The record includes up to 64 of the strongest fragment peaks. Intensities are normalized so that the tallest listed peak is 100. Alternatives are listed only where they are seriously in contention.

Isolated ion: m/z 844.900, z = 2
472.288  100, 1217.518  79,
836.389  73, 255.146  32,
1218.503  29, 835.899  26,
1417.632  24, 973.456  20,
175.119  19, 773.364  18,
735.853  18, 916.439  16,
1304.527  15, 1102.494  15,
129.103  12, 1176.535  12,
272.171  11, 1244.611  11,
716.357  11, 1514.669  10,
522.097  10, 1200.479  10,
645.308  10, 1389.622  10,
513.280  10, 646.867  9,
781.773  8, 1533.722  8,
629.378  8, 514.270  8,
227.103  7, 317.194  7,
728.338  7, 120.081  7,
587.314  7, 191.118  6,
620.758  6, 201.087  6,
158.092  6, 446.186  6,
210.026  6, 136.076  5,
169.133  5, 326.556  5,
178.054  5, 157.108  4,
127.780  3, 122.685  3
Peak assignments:
y_1-H2O	157.11
y_1-NH3	158.09
y_1	175.12
EA internal	201.09
y_2-NH3	255.15
y_2	272.17
y_4	472.29
b_4	513.28
y_5	587.31
y_6	716.36
b_6	773.36
p-H2O^2+	835.90
p-NH3^2+	836.39
y_8	916.44
b_8	973.46
b_9	1102.49
y_10	1176.54
b_10-NH3	1200.48
b_10	1217.52
b_11	1304.53
b_12	1417.63
b_13	1514.67
What it could be:
* RVQEMEAEEDSLPR, almost certain, 99%
Modifications: none | Theoretical neutral mass: 1687.7835 Da | Bonds covered: 8 of 13 | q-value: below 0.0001 | Precursor neutral mass: 1687.785 Da

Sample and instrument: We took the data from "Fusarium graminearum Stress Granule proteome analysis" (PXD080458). Sample origin: Fusarium graminearum. Conditions of this sample: extract: stress granule-enriched fraction. Protein cleavage by trypsin. The measurements were made on Q Exactive.